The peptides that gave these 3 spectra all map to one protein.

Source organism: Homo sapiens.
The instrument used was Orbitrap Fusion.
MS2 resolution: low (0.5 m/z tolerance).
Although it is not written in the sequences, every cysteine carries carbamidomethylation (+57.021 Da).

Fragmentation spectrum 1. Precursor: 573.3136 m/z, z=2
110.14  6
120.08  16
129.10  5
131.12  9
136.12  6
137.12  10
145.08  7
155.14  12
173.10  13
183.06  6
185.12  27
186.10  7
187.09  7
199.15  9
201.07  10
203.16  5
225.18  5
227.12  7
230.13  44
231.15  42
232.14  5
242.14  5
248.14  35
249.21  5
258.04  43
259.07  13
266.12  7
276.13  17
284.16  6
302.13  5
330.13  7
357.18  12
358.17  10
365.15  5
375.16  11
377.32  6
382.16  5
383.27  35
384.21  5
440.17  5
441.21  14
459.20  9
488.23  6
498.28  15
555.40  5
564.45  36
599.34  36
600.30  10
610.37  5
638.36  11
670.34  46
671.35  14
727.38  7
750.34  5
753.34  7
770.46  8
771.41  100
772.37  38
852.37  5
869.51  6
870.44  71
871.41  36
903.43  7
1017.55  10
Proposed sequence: QFVTATDVVR[Label:13C(6)15N(4)]
Estimated probability: 0.99
Explained peaks: 185.12 (y1) | 284.16 (y2) | 383.27 (y3) | 498.28 (y4) | 599.34 (y5) | 670.34 (y6) | 771.41 (y7) | 870.44 (y8) | 1017.55 (y9) | 276.13 (b2) | 375.16 (b3) | 266.12 (y2-H2O) | 365.15 (y3-H2O) | 753.34 (y7-H2O) | 852.37 (y8-H2O) | 258.04 (b2-H2O) | 357.18 (b3-H2O) | 459.20 (b4-NH3) | 248.14 (a2) | 564.45 (parent-H2O++) | 120.08 (F immonium) | 384.21 (y3 iso1) | 600.30 (y5 iso1) | 671.35 (y6 iso1) | 772.37 (y7 iso1) | 871.41 (y8 iso1)

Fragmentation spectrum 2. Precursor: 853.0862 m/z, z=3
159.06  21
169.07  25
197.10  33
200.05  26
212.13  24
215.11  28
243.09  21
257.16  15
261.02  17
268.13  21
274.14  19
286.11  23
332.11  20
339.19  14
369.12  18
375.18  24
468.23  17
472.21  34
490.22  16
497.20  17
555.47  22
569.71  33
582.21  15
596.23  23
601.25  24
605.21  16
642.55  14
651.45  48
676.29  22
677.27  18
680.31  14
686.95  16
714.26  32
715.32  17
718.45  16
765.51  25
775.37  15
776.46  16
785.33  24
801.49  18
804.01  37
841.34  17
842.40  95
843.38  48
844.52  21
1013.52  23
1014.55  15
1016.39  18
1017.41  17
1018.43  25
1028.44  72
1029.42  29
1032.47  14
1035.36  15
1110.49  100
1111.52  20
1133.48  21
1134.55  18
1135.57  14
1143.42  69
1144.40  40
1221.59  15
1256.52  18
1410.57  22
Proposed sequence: YPALHK[Label:13C(6)15N(2)]PENQDIDWGALEGETR[Label:13C(6)15N(4)]
Estimated probability: 0.99
Explained peaks: 286.11 (y2) | 472.21 (y4) | 601.25 (y5) | 714.26 (y6) | 785.33 (y7) | 842.40 (y8) | 1028.44 (y9) | 1143.42 (y10) | 1256.52 (y11) | 261.02 (b2) | 332.11 (b3) | 582.21 (b5) | 718.45 (b6) | 651.45 (b11++) | 765.51 (b13++) | 268.13 (y2-H2O) | 243.09 (b2-H2O) | 159.06 (W immonium) | 715.32 (y6 iso1) | 843.38 (y8 iso1) | 1029.42 (y9 iso1) | 1144.40 (y10 iso1)

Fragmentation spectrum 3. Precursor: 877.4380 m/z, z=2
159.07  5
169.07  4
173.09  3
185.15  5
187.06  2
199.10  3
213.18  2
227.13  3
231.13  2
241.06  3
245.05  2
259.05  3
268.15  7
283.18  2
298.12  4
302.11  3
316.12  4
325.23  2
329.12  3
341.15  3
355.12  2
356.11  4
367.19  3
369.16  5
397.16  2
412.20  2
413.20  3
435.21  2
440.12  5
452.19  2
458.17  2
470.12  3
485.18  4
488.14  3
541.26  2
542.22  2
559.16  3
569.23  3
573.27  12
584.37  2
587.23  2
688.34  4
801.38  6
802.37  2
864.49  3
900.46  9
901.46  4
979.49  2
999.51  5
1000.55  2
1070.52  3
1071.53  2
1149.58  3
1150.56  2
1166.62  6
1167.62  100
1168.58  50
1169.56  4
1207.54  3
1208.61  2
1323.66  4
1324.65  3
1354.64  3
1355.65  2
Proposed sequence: GDEEGVPAVVIDMSGLR[Label:13C(6)15N(4)]
Estimated probability: 0.99
Explained peaks: 185.15 (y1) | 298.12 (y2) | 355.12 (y3) | 573.27 (y5) | 688.34 (y6) | 801.38 (y7) | 900.46 (y8) | 999.51 (y9) | 1070.52 (y10) | 1167.62 (y11) | 584.37 (y11++) | 1323.66 (y13) | 173.09 (b2) | 302.11 (b3) | 488.14 (b5) | 587.23 (b6) | 1149.58 (y11-H2O) | 413.20 (b4-H2O) | 470.12 (b5-H2O) | 569.23 (b6-H2O) | 559.16 (a6) | 802.37 (y7 iso1) | 901.46 (y8 iso1) | 1000.55 (y9 iso1) | 1071.53 (y10 iso1) | 1168.58 (y11 iso1) | 1324.65 (y13 iso1)

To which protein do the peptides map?
Plastin-2 (LCP1, P13796).

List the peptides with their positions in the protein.
GDEEGVPAVVIDMSGLR (310-326), QFVTATDVVR (348-357), YPALHKPENQDIDWGALEGETR (374-395).

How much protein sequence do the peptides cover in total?
A total of 49 of 627 residues (8%).